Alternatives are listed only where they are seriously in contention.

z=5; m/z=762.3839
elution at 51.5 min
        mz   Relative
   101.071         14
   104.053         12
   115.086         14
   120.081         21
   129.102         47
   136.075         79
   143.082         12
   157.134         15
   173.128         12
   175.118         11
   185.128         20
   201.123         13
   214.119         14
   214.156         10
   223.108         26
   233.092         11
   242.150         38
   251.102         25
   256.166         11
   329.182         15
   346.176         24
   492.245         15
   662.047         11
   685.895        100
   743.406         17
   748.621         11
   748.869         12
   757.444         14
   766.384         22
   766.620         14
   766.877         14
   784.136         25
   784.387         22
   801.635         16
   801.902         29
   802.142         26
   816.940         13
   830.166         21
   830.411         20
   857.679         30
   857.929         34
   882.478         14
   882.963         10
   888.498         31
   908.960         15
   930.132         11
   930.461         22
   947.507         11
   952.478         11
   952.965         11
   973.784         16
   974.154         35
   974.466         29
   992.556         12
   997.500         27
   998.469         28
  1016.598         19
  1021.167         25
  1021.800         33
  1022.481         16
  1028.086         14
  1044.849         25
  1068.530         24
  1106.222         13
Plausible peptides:
- YSLQLAAAAMDFFKDDKEMFDPASVKMQEIIVR (90%)
Modifications: none
Mass error: +2.9 ppm
Matched intensity: 59%
Bond coverage: 15 of 32
Source protein: Tetratricopeptide TPR_2 repeat protein (Amuc_0544, B2UP12)
Location: 668-700
Taxon: Akkermansia muciniphila
Neutral mass: 3806.883 Da
Residues whose order the peaks leave open: Y1-S2, L3-Q4, L5-A6, A9-M10, D11-D15, D16-E18, P22-V25, Q28-V32
Ion assignments:
y1 +R 175.118
y6 757.444
y7 +M 888.498
y8 +K 1016.598
y12²⁺ 685.895
y13²⁺ +D 743.406
y14²⁺ +F 816.940
y15²⁺ +M 882.478
y18²⁺ +DKE 1068.530
y23³⁺ 930.132
y25³⁺ +AM 997.500
y26³⁺ +A 1021.167
y27³⁺ +A 1044.849
y29³⁺ +LA 1106.222
b2 +YS 251.102
b4 +LQ 492.245
b26³⁺ 974.154
b2-H2O 233.092
b3-H2O 346.176
a2 223.108
int(AA-CO) 115.086
int(AA) 143.082
int(LA-CO) 157.134
int(SL-CO) 173.128
int(LA) 185.128
int(SL) 201.123
int(AAA) 214.119
int(LQ-CO) 214.156
int(LQ) 242.150
int(LAA) 256.166
int(SLQ) 329.182
Imm-Q 101.071
Imm-M 104.053
Imm-F 120.081
Imm-Y 136.075
y23³⁺ 13C 930.461

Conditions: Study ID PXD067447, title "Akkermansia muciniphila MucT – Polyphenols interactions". Organism(s): Akkermansia muciniphila ATCC BAA-835. The sample: strain: MucT (ATCC BAA-835); material: cells; medium: basal medium; treatment: vehicle control; time: 21 h. Proteolytic enzyme: trypsin. Tandem mass spectra were obtained on Orbitrap Exploris 480 by means of HCD fragmentation.